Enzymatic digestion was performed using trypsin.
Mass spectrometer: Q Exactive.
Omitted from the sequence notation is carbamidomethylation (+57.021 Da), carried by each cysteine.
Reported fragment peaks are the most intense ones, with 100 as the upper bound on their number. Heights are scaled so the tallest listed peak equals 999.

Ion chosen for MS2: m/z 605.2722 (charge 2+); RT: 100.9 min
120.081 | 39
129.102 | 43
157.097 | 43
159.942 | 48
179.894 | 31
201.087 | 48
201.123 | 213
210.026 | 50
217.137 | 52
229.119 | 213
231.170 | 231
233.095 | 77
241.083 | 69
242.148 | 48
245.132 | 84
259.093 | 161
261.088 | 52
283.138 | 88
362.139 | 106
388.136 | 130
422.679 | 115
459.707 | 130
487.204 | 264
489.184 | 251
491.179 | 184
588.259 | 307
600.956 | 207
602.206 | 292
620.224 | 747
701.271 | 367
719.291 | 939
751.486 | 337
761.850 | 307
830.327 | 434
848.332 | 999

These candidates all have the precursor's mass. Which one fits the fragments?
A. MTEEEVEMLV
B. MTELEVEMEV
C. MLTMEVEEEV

MTEEEVEMLV (A). Totals of matched b and y ions: 7 for A, 2 for B and 1 for C.

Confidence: 0.99
What each peak is: 231.170 y2; 233.095 b2; 362.139 b3; 491.179 b4; 620.224 b5; 719.291 b6; 848.332 b7; 602.206 b5-H2O; 830.327 b7-H2O; 201.123 internal-EV-CO; 217.137 internal-ML-CO; 229.119 internal-EV; 241.083 internal-EE-H2O; 245.132 internal-ML; 259.093 internal-EE; 261.088 internal-EM; 388.136 internal-EEE; 487.204 internal-EEEV; 489.184 internal-TEEE